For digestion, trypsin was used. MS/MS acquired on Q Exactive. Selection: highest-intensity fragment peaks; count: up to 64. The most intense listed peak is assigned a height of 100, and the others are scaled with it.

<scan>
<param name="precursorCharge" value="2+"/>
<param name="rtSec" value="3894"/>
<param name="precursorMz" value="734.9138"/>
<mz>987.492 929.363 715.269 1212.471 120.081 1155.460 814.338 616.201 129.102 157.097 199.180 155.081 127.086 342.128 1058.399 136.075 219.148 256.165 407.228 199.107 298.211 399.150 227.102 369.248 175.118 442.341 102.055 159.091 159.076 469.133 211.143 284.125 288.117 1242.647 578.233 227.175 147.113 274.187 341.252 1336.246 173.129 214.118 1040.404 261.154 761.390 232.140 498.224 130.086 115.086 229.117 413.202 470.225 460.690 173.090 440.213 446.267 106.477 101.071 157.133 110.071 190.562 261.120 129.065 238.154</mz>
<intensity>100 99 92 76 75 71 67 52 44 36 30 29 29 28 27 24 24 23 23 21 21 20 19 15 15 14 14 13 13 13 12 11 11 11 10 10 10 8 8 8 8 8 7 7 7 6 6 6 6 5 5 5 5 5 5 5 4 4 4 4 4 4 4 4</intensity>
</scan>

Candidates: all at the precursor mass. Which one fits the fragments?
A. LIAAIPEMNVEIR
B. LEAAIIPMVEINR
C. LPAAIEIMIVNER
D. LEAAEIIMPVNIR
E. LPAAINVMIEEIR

LIAAIPEMNVEIR, choice A.

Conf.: 99%
Fragment matches:
175.118,y_1
761.390,y_6
987.492,y_8
1242.647,y_11
227.175,b_2
298.211,b_3
369.248,b_4
199.180,a_2
341.252,a_4
102.055,imm. E